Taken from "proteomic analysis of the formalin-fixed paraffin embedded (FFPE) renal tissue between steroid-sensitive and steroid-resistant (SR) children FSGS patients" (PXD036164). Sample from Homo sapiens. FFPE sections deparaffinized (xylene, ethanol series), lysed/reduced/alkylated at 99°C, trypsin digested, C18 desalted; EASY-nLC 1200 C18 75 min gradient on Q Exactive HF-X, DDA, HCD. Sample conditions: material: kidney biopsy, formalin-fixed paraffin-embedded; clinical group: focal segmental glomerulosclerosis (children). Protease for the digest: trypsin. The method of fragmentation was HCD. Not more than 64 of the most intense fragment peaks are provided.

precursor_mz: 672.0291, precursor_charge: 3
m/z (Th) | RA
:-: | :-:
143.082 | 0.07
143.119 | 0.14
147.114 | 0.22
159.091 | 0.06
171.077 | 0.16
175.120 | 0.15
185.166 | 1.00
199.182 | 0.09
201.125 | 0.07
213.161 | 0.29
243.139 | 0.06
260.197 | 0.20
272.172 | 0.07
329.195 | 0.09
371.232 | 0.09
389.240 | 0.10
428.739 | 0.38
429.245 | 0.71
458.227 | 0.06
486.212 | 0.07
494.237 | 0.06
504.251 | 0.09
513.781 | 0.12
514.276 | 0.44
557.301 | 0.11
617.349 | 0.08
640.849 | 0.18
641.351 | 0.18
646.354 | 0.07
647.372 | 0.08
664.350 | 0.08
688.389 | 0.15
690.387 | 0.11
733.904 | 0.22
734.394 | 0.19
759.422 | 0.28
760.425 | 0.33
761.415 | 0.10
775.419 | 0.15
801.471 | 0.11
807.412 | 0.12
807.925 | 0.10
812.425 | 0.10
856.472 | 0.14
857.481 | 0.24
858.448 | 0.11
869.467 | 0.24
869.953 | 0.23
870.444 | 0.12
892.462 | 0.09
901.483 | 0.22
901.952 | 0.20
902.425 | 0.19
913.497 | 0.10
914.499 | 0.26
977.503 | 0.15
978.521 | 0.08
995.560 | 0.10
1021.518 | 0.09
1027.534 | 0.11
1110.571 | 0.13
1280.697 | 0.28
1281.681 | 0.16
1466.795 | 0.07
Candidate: VISTM(ox)SVGIDH(cam)LALDEIK, fairly high, 90%
Formula: C87H148N22O30S
Theoretical neutral mass: 2013.0452 Da
Matched intensity: 37%
Species: Homo sapiens
Matched peaks:
147.114: y1
185.166: a2
213.161: b2
260.197: y2
371.232: y3-H2O
389.240: y3
494.237: DH(cam)LA internal
617.349: y5
640.849: y11++
641.351: y11++ M+1
688.389: y6
690.387: y12++
733.904: y13++
775.419: y14-CH4SO++
801.471: y7
807.412: y14++
892.462: y16-H2O++
978.521: y8-NH3
995.560: y8
1110.571: y9
1280.697: y11
1466.795: y13